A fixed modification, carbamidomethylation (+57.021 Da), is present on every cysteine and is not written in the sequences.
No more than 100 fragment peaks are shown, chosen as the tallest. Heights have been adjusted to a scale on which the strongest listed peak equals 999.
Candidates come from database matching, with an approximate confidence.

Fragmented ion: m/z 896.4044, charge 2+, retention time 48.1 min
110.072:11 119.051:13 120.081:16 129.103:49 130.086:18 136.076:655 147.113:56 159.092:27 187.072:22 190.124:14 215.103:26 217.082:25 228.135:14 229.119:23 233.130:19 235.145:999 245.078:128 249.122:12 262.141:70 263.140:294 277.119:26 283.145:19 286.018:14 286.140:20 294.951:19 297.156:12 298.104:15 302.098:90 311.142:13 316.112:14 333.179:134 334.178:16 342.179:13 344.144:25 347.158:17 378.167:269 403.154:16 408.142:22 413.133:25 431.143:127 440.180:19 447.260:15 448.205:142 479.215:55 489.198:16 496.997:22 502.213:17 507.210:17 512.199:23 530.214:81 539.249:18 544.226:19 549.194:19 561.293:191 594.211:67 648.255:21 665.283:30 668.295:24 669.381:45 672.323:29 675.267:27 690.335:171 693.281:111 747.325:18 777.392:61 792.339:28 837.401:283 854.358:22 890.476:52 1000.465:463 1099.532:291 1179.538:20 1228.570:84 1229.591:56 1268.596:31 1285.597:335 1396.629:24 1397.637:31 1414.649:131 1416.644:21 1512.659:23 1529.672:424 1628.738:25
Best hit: YVDEGEVYFELDADK
Estimated probability: 0.99
Mods: none
Chemical formula: C81H114N16O30
Calculated mass: 1790.7887 Da
Mass error: +3.1 ppm
Matched intensity: 87%
Source protein: Sister chromatid cohesion protein DCC1 (DSCC1, Q9BVC3)
Location: 253-267
Taxon: Homo sapiens
Residues the ladder does not order: none
Identified fragments: y1 at 147.113 | y2 at 262.141 | y3 at 333.179 | y4 at 448.205 | y5 at 561.293 | y6 at 690.335 | y7 at 837.401 | y8 at 1000.465 | y9 at 1099.532 | y10 at 1228.570 | y11 at 1285.597 | y12 at 1414.649 | y13 at 1529.672 | y14 at 1628.738 | b2 at 263.140 | b3 at 378.167 | b4 at 507.210 | b6 at 693.281 | b7 at 792.339 | y1-H2O at 129.103 | y1-NH3 at 130.086 | y6-H2O at 672.323 | y12-H2O at 1396.629 | b4-H2O at 489.198 | b6-H2O at 675.267 | b13-H2O at 1512.659 | a2 at 235.145 | a4 at 479.215 | a6 at 665.283 | internal EG at 187.072 | internal VD at 215.103 | internal DE-CO at 217.082 | internal EV at 229.119 | internal DE at 245.078 | internal FE-CO at 249.122 | internal FE at 277.119 | internal YF-CO at 283.145 | internal GEV at 286.140 | internal EGE-H2O at 298.104 | internal DEG at 302.098 | internal YF at 311.142 | internal EGE at 316.112 | internal VDE at 344.144 | internal DEGE at 431.143 | internal YFE at 440.180 | internal EVYF at 539.249 | immonium F at 120.081 | immonium Y at 136.076 | y12-H2O M+1 at 1397.637

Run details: The sample was obtained from Homo sapiens. Digestion enzyme: trypsin. MS/MS fragmentation: HCD.